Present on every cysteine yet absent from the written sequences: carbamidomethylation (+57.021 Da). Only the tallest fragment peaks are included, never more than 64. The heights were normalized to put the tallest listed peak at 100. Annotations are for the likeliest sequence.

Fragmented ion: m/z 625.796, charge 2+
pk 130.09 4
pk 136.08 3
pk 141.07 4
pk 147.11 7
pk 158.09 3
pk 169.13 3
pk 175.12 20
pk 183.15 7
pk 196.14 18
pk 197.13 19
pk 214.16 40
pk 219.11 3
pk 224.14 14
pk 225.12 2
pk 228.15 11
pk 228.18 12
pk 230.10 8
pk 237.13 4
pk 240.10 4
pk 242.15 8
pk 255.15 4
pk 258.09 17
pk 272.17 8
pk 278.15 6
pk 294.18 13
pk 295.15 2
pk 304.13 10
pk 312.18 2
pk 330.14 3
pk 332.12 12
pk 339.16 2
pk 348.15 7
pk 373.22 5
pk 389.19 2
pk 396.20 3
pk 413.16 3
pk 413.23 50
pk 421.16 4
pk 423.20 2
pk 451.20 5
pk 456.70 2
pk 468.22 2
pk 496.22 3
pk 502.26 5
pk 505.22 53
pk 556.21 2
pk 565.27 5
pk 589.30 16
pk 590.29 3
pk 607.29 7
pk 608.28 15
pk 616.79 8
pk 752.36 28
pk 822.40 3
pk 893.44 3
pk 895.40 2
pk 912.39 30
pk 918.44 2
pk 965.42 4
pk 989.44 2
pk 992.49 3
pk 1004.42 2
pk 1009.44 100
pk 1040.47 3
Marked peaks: {"175.12": "y1 +R", "272.17": "y2 +P", "373.22": "y3 +T", "502.26": "y4 +E", "589.30": "y5 +S", "295.15": "y5(2+)", "752.36": "y6 +Y", "912.39": "y7 +C", "456.70": "y7(2+)", "1009.44": "y8 +P", "505.22": "y8(2+)", "242.15": "b2 +QL", "158.09": "y1-NH3", "255.15": "y2-NH3", "496.22": "y8-H2O(2+)", "224.14": "b2-H2O", "225.12": "b2-NH3", "214.16": "a2", "616.79": "p-H2O(2+)", "230.10": "PC-CO internal", "258.09": "PC internal", "421.16": "PCY internal", "136.08": "imm Y"}
Possible peptides:
  QLPCYSETPR	99%
Mods: only the fixed ones
Bonds covered: 8 of 9
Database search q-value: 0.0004
Protein match: Maestro heat like repeat family member 1 (MROH1, A0A9L0QY36)
Residues: 633-642
Organism: Equus caballus
Residues the ladder does not order: Q1-L2

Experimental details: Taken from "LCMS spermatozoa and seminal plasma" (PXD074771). The sample is from Equus caballus. Sample details: material: spermatozoa (semen pellet). Protein digestion was performed with trypsin. Tandem mass spectra were obtained on Q Exactive HF by means of HCD fragmentation.